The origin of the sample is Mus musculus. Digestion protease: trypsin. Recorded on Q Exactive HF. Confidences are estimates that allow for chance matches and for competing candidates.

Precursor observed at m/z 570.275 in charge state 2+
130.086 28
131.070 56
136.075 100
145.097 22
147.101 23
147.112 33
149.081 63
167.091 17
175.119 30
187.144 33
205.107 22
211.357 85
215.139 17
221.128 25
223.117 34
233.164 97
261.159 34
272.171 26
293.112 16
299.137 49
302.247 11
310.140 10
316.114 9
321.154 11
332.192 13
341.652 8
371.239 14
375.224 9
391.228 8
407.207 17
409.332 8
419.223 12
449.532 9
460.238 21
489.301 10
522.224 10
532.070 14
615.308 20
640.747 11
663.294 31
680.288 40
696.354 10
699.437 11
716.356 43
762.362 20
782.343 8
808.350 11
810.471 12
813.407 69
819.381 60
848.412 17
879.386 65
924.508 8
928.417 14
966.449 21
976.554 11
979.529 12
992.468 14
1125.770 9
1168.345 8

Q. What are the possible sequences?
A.
* FLAQGTMEDK (near certain, 99%)

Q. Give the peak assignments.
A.
* 233.164 = a2
* 879.386 = y8
* 680.288 = y6
* 261.159 = b2
* 147.112 = y1
* 130.086 = y1-NH3
* 992.468 = y9
* 332.192 = b3
* 808.350 = y7
* 522.224 = y4
Probably mixed in: YYPTEDVPR (2+), giving y1 175.119, y2 272.171, y3 371.239, y5 615.308, y6 716.356, y7 813.407